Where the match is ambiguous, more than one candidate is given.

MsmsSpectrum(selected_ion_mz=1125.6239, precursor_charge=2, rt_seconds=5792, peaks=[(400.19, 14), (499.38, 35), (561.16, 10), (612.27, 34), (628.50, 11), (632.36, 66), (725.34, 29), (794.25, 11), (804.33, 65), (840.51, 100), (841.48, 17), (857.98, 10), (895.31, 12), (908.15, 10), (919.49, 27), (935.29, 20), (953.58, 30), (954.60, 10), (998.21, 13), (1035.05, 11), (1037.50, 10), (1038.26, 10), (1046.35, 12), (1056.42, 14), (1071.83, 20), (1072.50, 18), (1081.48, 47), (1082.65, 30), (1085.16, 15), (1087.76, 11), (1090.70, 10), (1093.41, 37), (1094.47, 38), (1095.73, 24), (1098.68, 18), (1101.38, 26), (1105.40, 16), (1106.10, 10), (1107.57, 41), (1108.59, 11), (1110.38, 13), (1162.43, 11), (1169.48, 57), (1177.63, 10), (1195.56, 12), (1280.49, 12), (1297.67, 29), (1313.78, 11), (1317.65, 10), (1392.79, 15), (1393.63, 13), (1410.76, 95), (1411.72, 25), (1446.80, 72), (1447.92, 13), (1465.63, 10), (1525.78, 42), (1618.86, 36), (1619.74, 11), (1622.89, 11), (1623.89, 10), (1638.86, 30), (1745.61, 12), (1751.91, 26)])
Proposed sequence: (tmt)-GLVLLDLQSYDGDAQGK(tmt) 99%
PTMs: a TMT 6/10/11-plex tag on the N-terminus and a TMT 6/10/11-plex tag on K17 | Molecular formula: C94[13C]8H166N22[15N]2O32 | Precursor error: +1.0 ppm | Matched intensity: 57% | Backbone bonds with an ion: 10 of 16 | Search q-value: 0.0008 | Source protein: Spermine synthase (SMS, P52788) | Position in protein: 67-83 | Taxon: Homo sapiens | Precursor neutral mass: 2249.233 Da | Specificity: one end was not made by the enzyme
Ions assigned: 400.19 = b2+; 499.38 = b3+; 612.27 = b4+; 632.36 = y4+; 804.33 = y6+; 840.51 = b6+; 841.48 = b6+ iso1; 919.49 = y7+; 953.58 = b7+; 954.60 = b7+ iso1; 1169.48 = y9+; 1297.67 = y10+; 1313.78 = b10-H2O+; 1392.79 = y11-H2O+; 1393.63 = y11-H2O+ iso1; 1410.76 = y11+; 1411.72 = y11+ iso1; 1446.80 = b11+; 1447.92 = b11+ iso1; 1525.78 = y12+; 1618.86 = b13+; 1619.74 = b13+ iso1; 1638.86 = y13+; 1751.91 = y14+

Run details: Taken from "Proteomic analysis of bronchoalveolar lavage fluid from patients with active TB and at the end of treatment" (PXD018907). This sample is of Homo sapiens origin. Conditions of this sample: material: bronchoalveolar lavage fluid supernatant; mixed groups: active TB pretreatment and end of treatment in one TMT set; extract: albumin and IgG depleted, C18 StageTip fractionated peptides; fraction: fraction 6. The protein sample was treated with trypsin for digestion. Instrument: Orbitrap Fusion Lumos (fragmentation by CID). Low-resolution MS/MS; allow 0.5 m/z on fragment masses.